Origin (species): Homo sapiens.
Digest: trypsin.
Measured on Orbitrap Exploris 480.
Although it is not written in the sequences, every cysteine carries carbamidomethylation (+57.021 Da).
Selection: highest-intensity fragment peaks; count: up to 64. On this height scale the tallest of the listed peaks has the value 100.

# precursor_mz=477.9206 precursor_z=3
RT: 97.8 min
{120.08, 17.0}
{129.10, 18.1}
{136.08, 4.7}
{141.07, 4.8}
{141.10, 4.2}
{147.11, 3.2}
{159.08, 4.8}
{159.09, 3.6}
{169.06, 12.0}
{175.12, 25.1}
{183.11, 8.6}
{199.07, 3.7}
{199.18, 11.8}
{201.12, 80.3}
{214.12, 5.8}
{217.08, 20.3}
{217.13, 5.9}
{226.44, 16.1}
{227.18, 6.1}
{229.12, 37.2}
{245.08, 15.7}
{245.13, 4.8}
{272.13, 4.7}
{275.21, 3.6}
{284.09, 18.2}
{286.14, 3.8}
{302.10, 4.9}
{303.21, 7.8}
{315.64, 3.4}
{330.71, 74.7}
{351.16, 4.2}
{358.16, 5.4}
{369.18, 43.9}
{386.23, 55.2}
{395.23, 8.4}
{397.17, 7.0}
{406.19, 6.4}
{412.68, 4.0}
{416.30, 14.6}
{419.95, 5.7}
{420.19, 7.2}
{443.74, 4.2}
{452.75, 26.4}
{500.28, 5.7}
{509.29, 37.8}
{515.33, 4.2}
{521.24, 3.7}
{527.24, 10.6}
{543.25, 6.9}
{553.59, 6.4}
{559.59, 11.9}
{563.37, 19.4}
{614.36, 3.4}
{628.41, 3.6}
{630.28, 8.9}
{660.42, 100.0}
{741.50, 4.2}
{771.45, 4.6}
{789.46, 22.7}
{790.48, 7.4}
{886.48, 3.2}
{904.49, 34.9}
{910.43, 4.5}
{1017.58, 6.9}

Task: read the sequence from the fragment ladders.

The precursor's neutral mass is 1430.740 Da, given m/z 477.9206 and charge 3+.

The y series is read from the C-terminus and starts from water plus a proton (19.018):
y1 175.12: +156.10 = R
y2 303.21: +128.09 = K
y3 416.30: +113.09 = L/I
y4 563.37: +147.07 = F
y5 660.42: +97.05 = P
y6 789.46: +129.04 = E
y7 904.49: +115.03 = D
y8 1017.58: +113.09 = L/I
Delta (MH+ - last y): 414.17 = residues left unassigned

That gives <414.17>LDEPFLKR; these steps do not settle the rest. L is written for L/I.

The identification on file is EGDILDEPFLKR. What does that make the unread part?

414.17 Da is EGDI, whose residues add up to 414.175.
Calculated mass 1430.741 Da; observed 1430.740 Da.

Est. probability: 99%
Explained peaks:
- 660.42: y5
- 201.12: int. DI-CO
- 330.71: y5²⁺
- 386.23: y6-H2O²⁺
- 509.29: y8²⁺
- 229.12: int. DI
- 904.49: y7
- 452.75: y7²⁺
- 175.12: y1
- 789.46: y6
- 217.08: int. DE-CO
- 563.37: y4
- 284.09: b3-H2O
- 120.08: Imm-F
- 245.08: int. DE
- 416.30: y3
- 169.06: b2-H2O
- 199.18: int. IL-CO
- 395.23: y6²⁺
- 303.21: y2
- 397.17: b4-H2O
- 1017.58: y8
- 227.18: int. IL
- 217.13: int. PF-CO
- 500.28: y8-H2O²⁺
- 358.16: int. LDE
- 302.10: b3
- 159.08: a2
- 245.13: int. PF
- 771.45: y6-H2O
- 443.74: y7-H2O²⁺
- 286.14: int. GDI
- 886.48: y7-H2O